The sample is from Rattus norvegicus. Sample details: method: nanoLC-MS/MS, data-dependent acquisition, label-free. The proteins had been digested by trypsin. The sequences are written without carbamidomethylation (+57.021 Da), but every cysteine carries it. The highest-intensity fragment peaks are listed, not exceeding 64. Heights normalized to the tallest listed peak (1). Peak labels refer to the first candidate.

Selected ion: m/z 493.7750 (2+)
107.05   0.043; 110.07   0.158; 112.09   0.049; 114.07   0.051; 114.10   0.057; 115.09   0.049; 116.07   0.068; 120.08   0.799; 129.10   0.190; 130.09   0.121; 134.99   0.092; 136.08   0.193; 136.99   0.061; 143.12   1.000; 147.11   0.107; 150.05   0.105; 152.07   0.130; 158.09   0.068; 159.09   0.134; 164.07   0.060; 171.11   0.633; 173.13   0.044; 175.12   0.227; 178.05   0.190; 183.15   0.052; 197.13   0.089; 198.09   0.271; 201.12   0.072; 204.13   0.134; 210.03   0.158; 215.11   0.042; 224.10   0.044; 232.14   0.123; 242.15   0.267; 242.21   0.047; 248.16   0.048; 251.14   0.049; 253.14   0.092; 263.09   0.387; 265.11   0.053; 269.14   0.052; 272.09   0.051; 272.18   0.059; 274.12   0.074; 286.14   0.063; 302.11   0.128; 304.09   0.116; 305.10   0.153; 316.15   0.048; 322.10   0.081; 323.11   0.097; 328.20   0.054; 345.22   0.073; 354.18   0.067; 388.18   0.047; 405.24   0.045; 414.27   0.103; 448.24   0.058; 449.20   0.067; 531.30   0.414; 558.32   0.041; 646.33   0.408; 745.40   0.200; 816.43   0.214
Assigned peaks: imm R-NH3 112.09, a(2) 143.12, y(1)-NH3 158.09, imm W 159.09, b(2) 171.11, y(1) 175.12, y(2)-NH3 215.11, y(2) 232.14, b(3) 242.15, internal-DW-CO 274.12, internal-AVD 286.14, internal-DW 302.11, y(3)-NH3 328.20, y(3) 345.22, y(4) 531.30, y(5) 646.33, y(6) 745.40, y(7) 816.43
Best candidate: GLAVDWIGR
Confidence: 99%
Alternatives: none in contention
Modifications: none
Elemental formula: C45H71N13O12
Intensity explained: 45%
Cleavages seen: 7 of 8
Protein match: Pro-epidermal growth factor (Egf, P07522)
Residues: 561-569
Organism: Rattus norvegicus
Neutral mass: 985.535 Da
Residues whose order the peaks leave open: G1-L2